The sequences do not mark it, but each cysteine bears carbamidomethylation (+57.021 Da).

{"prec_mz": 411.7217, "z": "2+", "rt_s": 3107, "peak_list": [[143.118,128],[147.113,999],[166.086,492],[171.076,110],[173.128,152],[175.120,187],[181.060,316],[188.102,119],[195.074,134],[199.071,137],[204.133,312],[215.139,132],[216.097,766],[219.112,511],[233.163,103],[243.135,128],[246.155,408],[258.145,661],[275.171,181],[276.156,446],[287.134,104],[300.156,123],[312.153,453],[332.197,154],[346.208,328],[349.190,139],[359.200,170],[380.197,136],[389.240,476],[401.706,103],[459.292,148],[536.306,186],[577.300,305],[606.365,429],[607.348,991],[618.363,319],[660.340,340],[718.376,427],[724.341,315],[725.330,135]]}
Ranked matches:
1) SQAFLEK, 0.99
Formula: C37H59N9O12
Monoisotopic mass: 821.4283 Da
Mass error: +0.6 ppm
Intensity explained: 53%
Backbone bonds with an ion: 5 of 6
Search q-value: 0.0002
Protein: Uncharacterized protein (Bd2681, Q6MJT7)
Protein positions: 52-58
Organism: Bdellovibrio bacteriovorus
Measured neutral mass: 821.429 Da
Residues whose order the peaks leave open: S1-Q2
Ions assigned:
* 147.113 = y1
* 188.102 = a2
* 199.071 = b2-NH3
* 215.139 = internal LE-CO
* 216.097 = b2
* 219.112 = internal AF
* 243.135 = internal LE
* 258.145 = y2-H2O
* 276.156 = y2
* 287.134 = b3
* 332.197 = internal AFL
* 359.200 = y6-H2O(2+)
* 389.240 = y3
* 536.306 = y4
* 607.348 = y5
* 718.376 = y6-NH3

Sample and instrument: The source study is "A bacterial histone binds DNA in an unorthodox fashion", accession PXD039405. Experimental condition: organism: Bdellovibrio bacteriovorus; material: cells; extract: whole cell extract; method: Q Exactive, HCD, 120 min gradient. Protease used: trypsin. Fragmented using HCD.